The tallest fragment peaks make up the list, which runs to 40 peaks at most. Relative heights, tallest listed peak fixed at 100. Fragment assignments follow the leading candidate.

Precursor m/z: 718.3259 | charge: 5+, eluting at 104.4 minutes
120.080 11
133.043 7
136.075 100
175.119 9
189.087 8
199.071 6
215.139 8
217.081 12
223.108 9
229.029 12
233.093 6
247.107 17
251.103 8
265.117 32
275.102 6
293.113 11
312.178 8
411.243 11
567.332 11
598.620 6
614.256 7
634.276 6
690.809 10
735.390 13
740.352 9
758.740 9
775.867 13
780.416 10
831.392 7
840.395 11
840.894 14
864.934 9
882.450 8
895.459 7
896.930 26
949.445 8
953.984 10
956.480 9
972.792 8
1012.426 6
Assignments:
  136.075 immonium Y
  265.117 a2
  896.930 y15++
  840.894 y14++ M+1
  775.867 y13++
  217.081 int(SE)
  411.243 y3
  567.332 y5
  840.395 y14++
  293.113 b2
  690.809 y11++
  175.119 y1
  864.934 y15-CH4SO++
  740.352 y12++
  223.108 int(YS-CO)
  189.087 int(SE-CO)
  972.792 y25+++
  251.103 int(YS)
  312.178 y2
  133.043 immonium C(cam)
  831.392 y14-H2O++
  634.276 y10++
  199.071 int(SE-H2O)
  275.102 b2-H2O
  233.093 int(YS-H2O)
Candidates:
1. EYYSEADASHC[Carbamidomethyl]IQQILEAVLHC[Trioxidation]HQM[Oxidation]GVVHR, probability 0.35
Precursor neutral mass: 3586.593 Da

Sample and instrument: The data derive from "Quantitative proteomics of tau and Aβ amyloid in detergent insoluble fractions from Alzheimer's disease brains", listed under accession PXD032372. In terms of species, the sample is from Homo sapiens. Experimental condition: material: frontal cortex; clinical group: Alzheimer's disease. Proteins were proteolysed with trypsin. Fragmentation was carried out by HCD, with Orbitrap Eclipse as the instrument.